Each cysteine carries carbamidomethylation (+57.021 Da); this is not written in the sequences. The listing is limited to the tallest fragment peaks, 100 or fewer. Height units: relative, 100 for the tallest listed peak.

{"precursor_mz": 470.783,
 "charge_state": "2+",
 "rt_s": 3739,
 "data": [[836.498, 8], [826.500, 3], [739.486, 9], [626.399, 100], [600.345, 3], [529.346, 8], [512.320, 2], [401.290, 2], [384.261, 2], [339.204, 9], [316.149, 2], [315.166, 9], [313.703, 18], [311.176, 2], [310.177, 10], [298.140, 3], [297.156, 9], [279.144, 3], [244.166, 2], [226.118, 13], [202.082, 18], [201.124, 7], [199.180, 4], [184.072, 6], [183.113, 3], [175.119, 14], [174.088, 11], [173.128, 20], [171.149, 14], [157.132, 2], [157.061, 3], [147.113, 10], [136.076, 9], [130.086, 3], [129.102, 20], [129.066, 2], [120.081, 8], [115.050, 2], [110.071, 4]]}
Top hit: NSLPQLLR
Match confidence: 99%
Not ruled out: nothing close
Modifications: none
Calculated mass: 939.5502 Da
Share of listed intensity explained: 70%
Protein match: L-threonate dehydrogenase (A0A3Q7FSK2)
Interpreted peaks: {"y1": 175.119, "y3": 401.290, "y4": 529.346, "y5": 626.399, "y5++": 313.703, "y6": 739.486, "b2": 202.082, "b3": 315.166, "y3-NH3": 384.261, "y4-NH3": 512.320, "b2-H2O": 184.072, "b3-H2O": 297.156, "b3-NH3": 298.140, "a2": 174.088, "internal-SL-CO": 173.128, "internal-SL-H2O": 183.113, "internal-SL": 201.124, "internal-PQ": 226.118, "internal-LPQ": 339.204}

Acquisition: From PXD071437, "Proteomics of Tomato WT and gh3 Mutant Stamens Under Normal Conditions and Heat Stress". Source organism: Solanum lycopersicum. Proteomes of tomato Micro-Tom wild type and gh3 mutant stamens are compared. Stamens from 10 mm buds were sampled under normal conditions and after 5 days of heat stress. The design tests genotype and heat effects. The sample: strain: Micro-Tom; material: stamens from 10 mm floral buds. The peptides result from digestion with trypsin. These spectra were measured on Q Exactive.